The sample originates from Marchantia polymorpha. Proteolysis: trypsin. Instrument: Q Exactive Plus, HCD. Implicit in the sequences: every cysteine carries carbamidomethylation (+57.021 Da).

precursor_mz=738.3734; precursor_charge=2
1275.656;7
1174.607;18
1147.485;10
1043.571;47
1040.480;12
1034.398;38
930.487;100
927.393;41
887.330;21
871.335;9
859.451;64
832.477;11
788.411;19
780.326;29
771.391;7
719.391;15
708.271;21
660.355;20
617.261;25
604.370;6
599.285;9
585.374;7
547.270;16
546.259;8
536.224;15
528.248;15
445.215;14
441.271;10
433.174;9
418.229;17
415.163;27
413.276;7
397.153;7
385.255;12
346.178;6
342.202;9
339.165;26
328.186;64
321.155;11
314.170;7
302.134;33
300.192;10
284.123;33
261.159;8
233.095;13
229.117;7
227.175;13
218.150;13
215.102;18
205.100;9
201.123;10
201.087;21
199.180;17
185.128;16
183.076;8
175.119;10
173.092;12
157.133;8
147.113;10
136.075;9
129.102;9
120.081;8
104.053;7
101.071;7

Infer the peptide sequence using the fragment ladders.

The precursor at m/z 738.3734 with charge 2+ has a neutral mass of 1474.732 Da.

From a start of water plus a proton (19.018), the y ions read from the C-terminal end:
y1 147.113: +128.095 = K
y2 218.150: +71.037 = A
y4 418.229: +200.079 = possibly A + E (order not shown)
y5 547.270: +129.041 = E
y6 660.355: +113.085 = L/I
y7 788.411: +128.056 = Q
y8 859.451: +71.040 = A
y9 930.487: +71.036 = A
y10 1043.571: +113.084 = L/I
y11 1174.607: +131.036 = M
y12 1275.656: +101.049 = T
The gap from the last y ion to the whole peptide (MH+) is 200.08, which corresponds to possibly A + E (order not shown)

b ions: N-terminus first, starting mass one proton (1.007):
b2 201.087: +200.080 = possibly A + E (order not shown)
b3 302.134: +101.047 = T
b4 433.174: +131.040 = M
b5 546.259: +113.085 = L/I

The steps fix {200.080}TMLAAQLE{200.079}AK, where a mass stands for residues that they leave open. Read L as L or I.

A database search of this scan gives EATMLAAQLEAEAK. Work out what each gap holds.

EA weighs 200.080, for the gap of 200.080.
AE weighs 200.080, for the gap of 200.079.
Peptide mass: 1474.734 Da (calculated).

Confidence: confident
What each peak is: 101.071: immonium Q; 104.053: immonium M; 129.102: y1-H2O; 147.113: y1; 157.133: internal LA-CO; 173.092: a2; 183.076: b2-H2O; 185.128: internal LA; 201.087: b2; 201.123: y2-NH3; 205.100: internal TM-CO; 218.150: y2; 233.095: internal TM; 284.123: b3-H2O; 302.134: b3; 314.170: internal LEA; 346.178: internal TML; 415.163: b4-H2O; 418.229: y4; 433.174: b4; 528.248: b5-H2O; 546.259: b5; 547.270: y5; 599.285: b6-H2O; 660.355: y6; 771.391: y7-NH3; 788.411: y7; 859.451: y8; 930.487: y9; 1043.571: y10; 1174.607: y11; 1275.656: y12